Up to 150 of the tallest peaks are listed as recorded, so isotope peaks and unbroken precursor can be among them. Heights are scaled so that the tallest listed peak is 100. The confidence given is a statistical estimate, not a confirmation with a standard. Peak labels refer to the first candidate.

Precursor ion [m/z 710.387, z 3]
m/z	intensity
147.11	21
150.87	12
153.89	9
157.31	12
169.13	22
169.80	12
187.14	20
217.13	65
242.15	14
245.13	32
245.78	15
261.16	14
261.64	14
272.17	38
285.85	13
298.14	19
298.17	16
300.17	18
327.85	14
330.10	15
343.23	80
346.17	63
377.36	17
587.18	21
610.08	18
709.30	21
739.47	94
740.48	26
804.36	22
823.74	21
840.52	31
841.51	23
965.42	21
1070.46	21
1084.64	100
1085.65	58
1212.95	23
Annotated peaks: 147.11: y1, 343.23: y3, 739.47: y7, 840.52: y8, 1084.64: y10, 300.17: b2, 804.36: b6, 272.17: a2, 217.13: internal-PF-CO, 242.15: internal-LQ, 245.13: internal-PF, 261.16: internal-IF, 346.17: internal-PFT, 740.48: y7 isotope, 1085.65: y10 isotope
Sequence: WIFQDNLQPFTPSLVPVK, 0.90
Formula: C103H153N23O26 | Explained intensity: 64% | From protein: Ligand-dependent nuclear receptor-interacting factor 1 (LRIF1, Q5T3J3) | Protein positions: 291-308 | Organism: Homo sapiens | Neutral mass: 2128.139 Da | Order not fixed by the main ion series: W1-I2, F3-N6, L7-Q8, P9-F10, P12-V15, P16-V17

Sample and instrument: The sample is from Homo sapiens. Digestion protease: trypsin. These are HCD spectra.